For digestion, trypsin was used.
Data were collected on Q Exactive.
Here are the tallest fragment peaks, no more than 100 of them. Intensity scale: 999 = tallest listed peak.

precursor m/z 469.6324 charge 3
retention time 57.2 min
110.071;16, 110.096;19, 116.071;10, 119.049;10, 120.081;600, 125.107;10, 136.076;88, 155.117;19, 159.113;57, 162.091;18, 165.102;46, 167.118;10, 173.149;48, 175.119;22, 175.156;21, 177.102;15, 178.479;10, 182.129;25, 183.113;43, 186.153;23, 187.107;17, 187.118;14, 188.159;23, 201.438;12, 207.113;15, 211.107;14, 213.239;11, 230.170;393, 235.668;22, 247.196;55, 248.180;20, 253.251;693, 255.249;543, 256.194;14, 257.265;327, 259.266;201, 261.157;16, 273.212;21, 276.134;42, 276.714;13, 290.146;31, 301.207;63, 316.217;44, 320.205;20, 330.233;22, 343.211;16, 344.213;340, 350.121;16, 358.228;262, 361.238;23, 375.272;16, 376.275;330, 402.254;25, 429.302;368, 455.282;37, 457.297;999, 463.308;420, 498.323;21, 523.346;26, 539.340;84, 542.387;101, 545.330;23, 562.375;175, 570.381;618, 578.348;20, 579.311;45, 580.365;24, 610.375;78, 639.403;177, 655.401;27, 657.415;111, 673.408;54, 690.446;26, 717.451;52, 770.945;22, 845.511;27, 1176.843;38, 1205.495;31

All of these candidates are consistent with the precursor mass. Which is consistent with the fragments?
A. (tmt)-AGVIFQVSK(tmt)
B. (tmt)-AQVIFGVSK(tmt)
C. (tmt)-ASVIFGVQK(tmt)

Best fit: A

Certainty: 99%
Identified fragments:
- 376.275: y1+
- 463.308: y2+
- 562.375: y3+
- 301.207: b1+
- 358.228: b2+
- 457.297: b3+
- 570.381: b4+
- 717.451: b5+
- 845.511: b6+
- 673.408: y4-NH3+
- 545.330: y8-NH3++
- 273.212: a1+
- 330.233: a2+
- 429.302: a3+
- 542.387: a4+
- 159.113: int(VS-CO)
- 187.107: int(VS)
- 261.157: int(IF)
- 276.134: int(FQ)
- 120.081: imm(F)
- 230.170: whole tag